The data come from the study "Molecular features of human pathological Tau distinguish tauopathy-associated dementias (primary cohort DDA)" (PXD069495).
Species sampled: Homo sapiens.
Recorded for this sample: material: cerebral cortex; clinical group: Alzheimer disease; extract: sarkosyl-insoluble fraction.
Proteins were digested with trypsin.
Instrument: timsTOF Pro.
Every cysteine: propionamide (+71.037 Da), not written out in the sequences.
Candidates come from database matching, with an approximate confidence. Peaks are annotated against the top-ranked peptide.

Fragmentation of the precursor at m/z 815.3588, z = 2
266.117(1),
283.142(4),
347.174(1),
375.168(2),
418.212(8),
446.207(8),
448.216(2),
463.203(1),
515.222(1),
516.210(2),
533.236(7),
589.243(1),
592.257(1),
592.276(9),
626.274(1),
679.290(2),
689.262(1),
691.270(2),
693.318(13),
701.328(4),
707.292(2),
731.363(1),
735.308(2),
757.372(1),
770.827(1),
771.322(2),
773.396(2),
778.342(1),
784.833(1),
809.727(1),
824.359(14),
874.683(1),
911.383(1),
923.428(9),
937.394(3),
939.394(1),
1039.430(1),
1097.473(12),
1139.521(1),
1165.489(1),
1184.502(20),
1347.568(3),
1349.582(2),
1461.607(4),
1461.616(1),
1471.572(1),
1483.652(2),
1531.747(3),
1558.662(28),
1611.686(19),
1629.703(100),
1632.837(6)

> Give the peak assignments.
266.117 → b3-NH3
283.142 → b3
375.168 → int. PNY
446.207 → b4
448.216 → y3
515.222 → b5-H2O
516.210 → b5-NH3
533.236 → b5
592.276 → y5
679.290 → a6
689.262 → b6-H2O
693.318 → y6
707.292 → b6
735.308 → int. PNYSCV
770.827 → y13-H2O++
771.322 → y13-NH3++
824.359 → y7
923.428 → y8
937.394 → b8
1097.473 → y9
1184.502 → y10
1347.568 → y11
1461.616 → y12
1558.662 → y13
1629.703 → prec

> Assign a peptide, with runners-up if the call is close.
{"APNYSCVMTGSWDK": "99%"}

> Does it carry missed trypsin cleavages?
It has none.

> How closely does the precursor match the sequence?
The calculated m/z comes out at 815.3554, for an error of +4.1 ppm.